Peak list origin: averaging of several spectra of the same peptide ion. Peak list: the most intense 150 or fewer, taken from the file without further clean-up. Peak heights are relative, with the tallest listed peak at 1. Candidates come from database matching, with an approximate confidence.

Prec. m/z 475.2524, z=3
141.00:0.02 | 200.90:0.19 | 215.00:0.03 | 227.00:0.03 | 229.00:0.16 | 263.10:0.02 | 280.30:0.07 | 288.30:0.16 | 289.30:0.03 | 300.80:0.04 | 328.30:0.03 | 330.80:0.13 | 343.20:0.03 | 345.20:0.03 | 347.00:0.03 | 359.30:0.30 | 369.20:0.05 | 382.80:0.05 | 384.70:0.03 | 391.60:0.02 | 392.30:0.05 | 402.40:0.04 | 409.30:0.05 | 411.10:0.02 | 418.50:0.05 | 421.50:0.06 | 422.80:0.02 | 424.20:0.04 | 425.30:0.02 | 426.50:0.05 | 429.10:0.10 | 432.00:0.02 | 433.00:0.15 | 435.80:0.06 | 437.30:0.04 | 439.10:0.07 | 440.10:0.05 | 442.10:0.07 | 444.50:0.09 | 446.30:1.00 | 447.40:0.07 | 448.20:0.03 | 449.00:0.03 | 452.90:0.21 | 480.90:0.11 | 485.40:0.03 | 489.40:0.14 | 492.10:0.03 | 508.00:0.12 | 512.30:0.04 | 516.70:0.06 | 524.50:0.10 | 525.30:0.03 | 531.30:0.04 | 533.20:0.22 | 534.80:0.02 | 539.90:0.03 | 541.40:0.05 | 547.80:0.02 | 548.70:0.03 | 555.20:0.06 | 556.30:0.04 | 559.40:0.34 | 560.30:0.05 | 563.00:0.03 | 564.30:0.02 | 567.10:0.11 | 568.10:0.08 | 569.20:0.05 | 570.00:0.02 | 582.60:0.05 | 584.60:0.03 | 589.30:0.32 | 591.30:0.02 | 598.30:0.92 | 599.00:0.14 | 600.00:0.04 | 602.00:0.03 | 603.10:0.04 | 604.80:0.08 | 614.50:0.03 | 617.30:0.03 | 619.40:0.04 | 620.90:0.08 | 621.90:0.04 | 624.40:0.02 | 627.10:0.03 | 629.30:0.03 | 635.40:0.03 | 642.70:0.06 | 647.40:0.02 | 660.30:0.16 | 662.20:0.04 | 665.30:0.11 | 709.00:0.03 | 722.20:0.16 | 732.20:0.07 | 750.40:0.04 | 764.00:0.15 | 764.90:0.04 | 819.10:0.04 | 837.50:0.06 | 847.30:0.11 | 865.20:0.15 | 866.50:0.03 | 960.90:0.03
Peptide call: DIYASDVTISAIR [99%]
PTMs: none; Cleavages seen: 8 of 12; From protein: Probable phosphatase SPAC5H10.03 (SPAC5H10.03, Q09676); Order not fixed by the main ion series: D1-I2, A4-D6, I12-R13
Fragment annotation:
229.00 → b2
288.30 → y2
330.80 → y6 2+
359.30 → y3
392.30 → b3
446.30 → y4
447.40 → y4 iso1
480.90 → b9-H2O 2+
508.00 → y10-H2O 2+
524.50 → b10-H2O 2+
559.40 → y5
560.30 → y5 iso1
589.30 → y11-H2O 2+
598.30 → y11 2+
660.30 → y6
665.30 → b6
865.20 → b8

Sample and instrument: Sampled organism(s): Schizosaccharomyces pombe. The data were collected using CID fragmentation. The fragment scans are low resolution (about ±0.5 m/z).